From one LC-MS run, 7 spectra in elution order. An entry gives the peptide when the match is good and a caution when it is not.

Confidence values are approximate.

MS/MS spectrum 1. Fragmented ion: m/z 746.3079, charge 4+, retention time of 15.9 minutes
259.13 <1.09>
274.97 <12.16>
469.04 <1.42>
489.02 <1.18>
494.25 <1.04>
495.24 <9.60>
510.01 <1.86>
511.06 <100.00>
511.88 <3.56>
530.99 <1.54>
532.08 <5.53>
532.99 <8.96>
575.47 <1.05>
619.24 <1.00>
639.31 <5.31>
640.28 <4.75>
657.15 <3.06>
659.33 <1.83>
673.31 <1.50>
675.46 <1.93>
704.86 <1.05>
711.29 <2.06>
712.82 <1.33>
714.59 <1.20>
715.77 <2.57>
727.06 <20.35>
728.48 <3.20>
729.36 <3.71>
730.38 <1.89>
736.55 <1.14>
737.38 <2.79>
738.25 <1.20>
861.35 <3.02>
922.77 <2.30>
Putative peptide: not identified

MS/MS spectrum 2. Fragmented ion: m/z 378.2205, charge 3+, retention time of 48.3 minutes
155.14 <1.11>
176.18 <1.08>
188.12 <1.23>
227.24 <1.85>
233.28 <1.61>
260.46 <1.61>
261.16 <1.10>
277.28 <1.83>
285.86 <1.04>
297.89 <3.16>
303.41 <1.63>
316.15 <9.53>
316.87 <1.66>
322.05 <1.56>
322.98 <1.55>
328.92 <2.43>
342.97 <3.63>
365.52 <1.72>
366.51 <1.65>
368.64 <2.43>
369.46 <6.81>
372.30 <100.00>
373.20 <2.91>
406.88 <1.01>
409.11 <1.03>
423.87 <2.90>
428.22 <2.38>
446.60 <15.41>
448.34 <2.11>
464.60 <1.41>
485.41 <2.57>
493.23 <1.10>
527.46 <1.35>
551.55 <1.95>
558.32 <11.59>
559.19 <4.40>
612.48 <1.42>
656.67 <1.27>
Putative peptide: FLQLLQASGR
Reliability: 40%
Runners-up: anything else, probability 60%
Identified fragments: 316.15 -> y6++

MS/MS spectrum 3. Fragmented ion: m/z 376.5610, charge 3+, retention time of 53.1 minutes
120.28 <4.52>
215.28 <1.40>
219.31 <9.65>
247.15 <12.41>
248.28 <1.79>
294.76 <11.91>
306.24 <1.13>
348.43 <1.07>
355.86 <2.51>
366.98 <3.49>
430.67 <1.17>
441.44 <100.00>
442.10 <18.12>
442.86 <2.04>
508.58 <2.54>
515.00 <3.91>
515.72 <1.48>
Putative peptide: GEKKPRWVK
Reliability: 85%
Runners-up: anything else, probability 15%
Identified fragments: 294.76 -> y4++ | 441.44 -> b7++

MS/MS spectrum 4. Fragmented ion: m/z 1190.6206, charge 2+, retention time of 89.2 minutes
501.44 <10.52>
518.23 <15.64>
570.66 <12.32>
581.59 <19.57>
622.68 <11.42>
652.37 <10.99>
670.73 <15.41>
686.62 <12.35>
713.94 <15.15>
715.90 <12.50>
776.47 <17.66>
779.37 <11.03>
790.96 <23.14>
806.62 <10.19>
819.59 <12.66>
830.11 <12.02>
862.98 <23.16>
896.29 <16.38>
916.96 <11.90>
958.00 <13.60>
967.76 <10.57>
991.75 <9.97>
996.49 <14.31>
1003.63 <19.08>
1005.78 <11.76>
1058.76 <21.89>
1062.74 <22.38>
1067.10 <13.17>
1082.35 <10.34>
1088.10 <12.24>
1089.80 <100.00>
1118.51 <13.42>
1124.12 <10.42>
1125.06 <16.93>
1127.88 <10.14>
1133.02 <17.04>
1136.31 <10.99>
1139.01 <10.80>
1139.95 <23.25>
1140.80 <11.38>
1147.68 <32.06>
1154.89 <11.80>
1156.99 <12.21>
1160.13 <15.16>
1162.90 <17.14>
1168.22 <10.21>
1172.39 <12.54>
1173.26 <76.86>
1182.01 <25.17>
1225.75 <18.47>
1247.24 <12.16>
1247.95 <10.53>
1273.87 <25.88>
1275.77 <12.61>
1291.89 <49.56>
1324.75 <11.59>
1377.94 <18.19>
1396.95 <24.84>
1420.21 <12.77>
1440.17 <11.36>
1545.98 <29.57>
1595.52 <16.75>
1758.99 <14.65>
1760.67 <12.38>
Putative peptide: VISSVISVSMSSNPPTLYELEK
Reliability: 90%
Identified fragments: 501.44 -> y4-NH3 | 518.23 -> y4 | 581.59 -> b6-H2O | 686.62 -> b7 | 776.47 -> y6-H2O | 1003.63 -> b10 | 1089.80 -> y9 | 1182.01 -> parent-H2O++ | 1273.87 -> b13-H2O or y11-NH3 | 1291.89 -> b13 | 1377.94 -> y12

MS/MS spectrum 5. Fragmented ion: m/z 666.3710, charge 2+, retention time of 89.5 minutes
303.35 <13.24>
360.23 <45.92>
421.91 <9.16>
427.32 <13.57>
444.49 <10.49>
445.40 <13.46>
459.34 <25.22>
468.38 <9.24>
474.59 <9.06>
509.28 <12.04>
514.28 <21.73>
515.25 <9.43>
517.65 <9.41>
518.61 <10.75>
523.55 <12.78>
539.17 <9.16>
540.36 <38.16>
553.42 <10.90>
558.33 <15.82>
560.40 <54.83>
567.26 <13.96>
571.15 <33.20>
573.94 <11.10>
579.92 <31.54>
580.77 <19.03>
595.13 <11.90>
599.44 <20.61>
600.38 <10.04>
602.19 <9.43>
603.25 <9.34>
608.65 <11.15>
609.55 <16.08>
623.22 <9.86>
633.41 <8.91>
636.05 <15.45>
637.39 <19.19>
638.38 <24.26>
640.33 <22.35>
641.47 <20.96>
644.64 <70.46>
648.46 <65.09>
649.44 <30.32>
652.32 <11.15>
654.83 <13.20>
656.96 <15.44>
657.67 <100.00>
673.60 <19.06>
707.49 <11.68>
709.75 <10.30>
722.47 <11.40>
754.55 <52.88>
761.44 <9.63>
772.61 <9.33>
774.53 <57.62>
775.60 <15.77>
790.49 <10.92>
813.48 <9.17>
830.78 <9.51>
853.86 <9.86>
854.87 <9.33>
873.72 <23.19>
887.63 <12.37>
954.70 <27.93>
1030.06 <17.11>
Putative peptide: [Acetyl]-MLGTITITVGQR
Reliability: 99%
Identified fragments: 303.35 -> y2 | 360.23 -> y3 | 427.32 -> b4-H2O | 444.49 -> y8++ | 445.40 -> b4 | 459.34 -> y4 | 523.55 -> y10++ | 540.36 -> b5-H2O | 558.33 -> b5 | 560.40 -> y5 | 579.92 -> y11++ | 657.67 -> parent-H2O++ | 673.60 -> y6 | 754.55 -> b7-H2O | 774.53 -> y7 | 775.60 -> y7 isotope | 887.63 -> y8 | 954.70 -> b9-H2O

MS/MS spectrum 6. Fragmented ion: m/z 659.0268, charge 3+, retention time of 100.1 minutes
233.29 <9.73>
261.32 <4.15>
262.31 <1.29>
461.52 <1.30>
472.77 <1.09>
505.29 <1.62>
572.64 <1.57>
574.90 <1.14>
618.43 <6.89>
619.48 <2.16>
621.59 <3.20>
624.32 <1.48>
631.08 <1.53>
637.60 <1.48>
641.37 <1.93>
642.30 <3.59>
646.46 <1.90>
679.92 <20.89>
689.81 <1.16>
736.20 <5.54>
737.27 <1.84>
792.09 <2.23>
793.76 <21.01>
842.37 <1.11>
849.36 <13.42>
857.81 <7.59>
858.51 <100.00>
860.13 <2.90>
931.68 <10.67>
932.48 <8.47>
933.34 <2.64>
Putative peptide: MQSRLLLLGAPGGHGGPASR
Reliability: 90%
Runners-up: IFEDIPTLEDLAETLKK, probability 5%
Identified fragments (top candidate): 849.36 -> y18-H2O++ or b18-NH3++ | 857.81 -> b18++ | 858.51 -> y18++

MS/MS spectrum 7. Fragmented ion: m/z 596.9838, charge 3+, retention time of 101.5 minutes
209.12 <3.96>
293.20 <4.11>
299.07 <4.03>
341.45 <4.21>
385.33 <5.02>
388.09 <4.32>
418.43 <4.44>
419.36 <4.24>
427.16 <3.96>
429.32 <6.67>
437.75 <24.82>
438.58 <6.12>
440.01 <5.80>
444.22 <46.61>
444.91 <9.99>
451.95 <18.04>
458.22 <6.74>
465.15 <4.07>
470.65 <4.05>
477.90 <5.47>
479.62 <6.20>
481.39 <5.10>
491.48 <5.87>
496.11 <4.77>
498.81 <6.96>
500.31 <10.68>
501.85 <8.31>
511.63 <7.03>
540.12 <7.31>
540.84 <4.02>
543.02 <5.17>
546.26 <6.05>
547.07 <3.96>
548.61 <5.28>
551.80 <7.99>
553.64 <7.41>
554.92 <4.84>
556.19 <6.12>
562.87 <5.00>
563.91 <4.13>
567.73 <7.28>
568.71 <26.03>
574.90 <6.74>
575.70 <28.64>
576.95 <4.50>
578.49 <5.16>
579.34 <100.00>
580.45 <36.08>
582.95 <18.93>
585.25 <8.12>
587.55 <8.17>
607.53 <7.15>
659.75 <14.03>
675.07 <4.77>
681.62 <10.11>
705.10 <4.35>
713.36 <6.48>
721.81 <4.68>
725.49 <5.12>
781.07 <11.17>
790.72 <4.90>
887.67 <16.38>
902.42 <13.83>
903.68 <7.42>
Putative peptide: SEIATERDLVAWSRR
Reliability: 90%
Identified fragments: 444.22 -> y7++ | 451.95 -> b8++ | 501.85 -> y8++ | 579.34 -> y9++ | 887.67 -> y7 | 902.42 -> b8

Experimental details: The sample was sourced from Homo sapiens. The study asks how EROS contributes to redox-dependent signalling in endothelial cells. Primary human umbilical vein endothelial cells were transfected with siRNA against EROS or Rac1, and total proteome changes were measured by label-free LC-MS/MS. enzyme=trypsin. Recorded with CID fragmentation (instrument: LTQ Orbitrap Elite). Fragment tolerance: 0.5 m/z.